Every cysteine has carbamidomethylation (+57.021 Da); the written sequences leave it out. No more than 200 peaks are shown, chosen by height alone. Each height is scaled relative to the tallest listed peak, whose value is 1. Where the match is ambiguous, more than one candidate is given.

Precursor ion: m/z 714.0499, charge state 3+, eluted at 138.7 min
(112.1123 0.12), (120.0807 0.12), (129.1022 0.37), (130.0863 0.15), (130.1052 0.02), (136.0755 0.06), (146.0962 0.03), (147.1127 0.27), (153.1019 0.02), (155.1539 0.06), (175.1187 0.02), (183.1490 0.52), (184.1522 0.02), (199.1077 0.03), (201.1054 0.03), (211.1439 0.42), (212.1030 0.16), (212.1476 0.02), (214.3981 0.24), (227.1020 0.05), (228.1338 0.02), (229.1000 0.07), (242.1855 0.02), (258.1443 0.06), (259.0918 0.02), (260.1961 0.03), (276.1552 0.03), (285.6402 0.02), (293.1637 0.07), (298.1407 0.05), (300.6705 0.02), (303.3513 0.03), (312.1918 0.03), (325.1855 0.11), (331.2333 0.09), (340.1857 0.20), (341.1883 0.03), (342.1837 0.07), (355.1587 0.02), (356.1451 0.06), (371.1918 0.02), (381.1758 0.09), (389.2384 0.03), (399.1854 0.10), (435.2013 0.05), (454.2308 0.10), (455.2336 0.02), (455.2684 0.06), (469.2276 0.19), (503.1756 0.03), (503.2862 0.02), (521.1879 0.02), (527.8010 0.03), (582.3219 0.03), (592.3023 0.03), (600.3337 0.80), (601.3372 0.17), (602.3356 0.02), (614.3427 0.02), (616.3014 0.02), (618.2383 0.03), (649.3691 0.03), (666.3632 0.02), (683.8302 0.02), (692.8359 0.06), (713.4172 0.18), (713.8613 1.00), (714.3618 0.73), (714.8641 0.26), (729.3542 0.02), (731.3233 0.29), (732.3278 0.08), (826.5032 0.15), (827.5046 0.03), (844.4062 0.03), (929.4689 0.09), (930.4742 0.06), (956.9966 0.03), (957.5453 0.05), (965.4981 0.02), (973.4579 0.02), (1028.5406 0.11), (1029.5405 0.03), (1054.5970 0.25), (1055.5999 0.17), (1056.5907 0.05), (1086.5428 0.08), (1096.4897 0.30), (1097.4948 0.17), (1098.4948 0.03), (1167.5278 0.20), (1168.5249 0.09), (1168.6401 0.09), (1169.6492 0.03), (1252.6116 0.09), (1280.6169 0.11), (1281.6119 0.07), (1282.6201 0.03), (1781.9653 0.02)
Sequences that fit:
* (+26.02)-LAEEFDIKNPMLIPNIEK 0.90
Precursor error: -0.3 ppm
Explained intensity: 54%
Bonds covered: 15 of 17
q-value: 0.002
Source protein: Large ribosomal subunit protein uL5 (rplE, B9L6M1)
Measured neutral mass: 2139.128 Da
Matched peaks:
- a1, 112.1123
- immonium F, 120.0807
- y1-H2O, 129.1022
- y1-NH3, 130.0863
- y1-H2O 13C, 130.1052
- y1, 147.1127
- a2, 183.1490
- a2 13C, 184.1522
- int PM-CO, 201.1054
- b2, 211.1439
- int NP, 212.1030
- b2 13C, 212.1476
- int NI, 228.1338
- int PM, 229.1000
- int IK, 242.1855
- y2-H2O, 258.1443
- int EE, 259.0918
- y2, 276.1552
- y5^2, 300.6705
- a3, 312.1918
- int IPN, 325.1855
- b3, 340.1857
- b3 13C, 341.1883
- int PML, 342.1837
- y3, 389.2384
- int PNIE, 454.2308
- int PNIE 13C, 455.2336
- int PMLI, 455.2684
- b4, 469.2276
- y4, 503.2862
- int EEFD, 521.1879
- y9^2, 527.8010
- y5-H2O, 582.3219
- b10^2, 592.3023
- y5, 600.3337
- y5 13C, 601.3372
- y5 13C2, 602.3356
- b5, 616.3014
- int PMLIPN, 666.3632
- b6, 731.3233
- b6 13C, 732.3278
- y7, 826.5032
- y7 13C, 827.5046
- b7, 844.4062
- y16-NH3^2, 956.9966
- y8, 957.5453
- y16^2, 965.4981
- y9, 1054.5970
- y9 13C, 1055.5999
- b9, 1086.5428
- y10, 1168.6401
- y10 13C, 1169.6492

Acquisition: Species: Nautilia sp. PV-1. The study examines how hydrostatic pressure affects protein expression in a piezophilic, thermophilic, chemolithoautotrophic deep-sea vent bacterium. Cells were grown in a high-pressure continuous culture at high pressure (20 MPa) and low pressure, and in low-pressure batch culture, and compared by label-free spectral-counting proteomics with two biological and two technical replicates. Recorded for this sample: strain: PV-1; material: cells; genome: NZ_CP026530. Enzyme used for proteolysis: trypsin. Mass spectrometer used: Q Exactive HF.